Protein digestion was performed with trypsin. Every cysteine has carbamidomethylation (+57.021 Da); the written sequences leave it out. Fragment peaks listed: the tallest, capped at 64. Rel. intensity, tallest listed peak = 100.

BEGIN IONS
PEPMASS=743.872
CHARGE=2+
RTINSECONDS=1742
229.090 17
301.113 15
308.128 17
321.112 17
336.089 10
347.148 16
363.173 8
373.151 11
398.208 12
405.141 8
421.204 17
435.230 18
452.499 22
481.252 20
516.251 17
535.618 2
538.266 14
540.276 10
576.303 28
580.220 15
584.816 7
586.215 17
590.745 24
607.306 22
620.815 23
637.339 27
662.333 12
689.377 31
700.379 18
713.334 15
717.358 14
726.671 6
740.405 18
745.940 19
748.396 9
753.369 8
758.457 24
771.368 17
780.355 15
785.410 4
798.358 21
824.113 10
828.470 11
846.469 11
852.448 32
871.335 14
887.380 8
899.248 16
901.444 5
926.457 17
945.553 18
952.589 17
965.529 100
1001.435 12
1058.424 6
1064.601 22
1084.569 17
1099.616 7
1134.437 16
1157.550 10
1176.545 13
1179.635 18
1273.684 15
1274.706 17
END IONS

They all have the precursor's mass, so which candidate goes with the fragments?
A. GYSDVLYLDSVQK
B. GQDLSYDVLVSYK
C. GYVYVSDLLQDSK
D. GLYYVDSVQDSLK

GYSDVLYLDSVQK, candidate A.

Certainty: firm
Peak assignments: 965.529: y8, 852.448: y7, 689.377: y6, 576.303: y5, 1064.601: y9, 798.358: b7, 1179.635: y10, 308.128: b3, 780.355: b7-H2O, 405.141: b4-H2O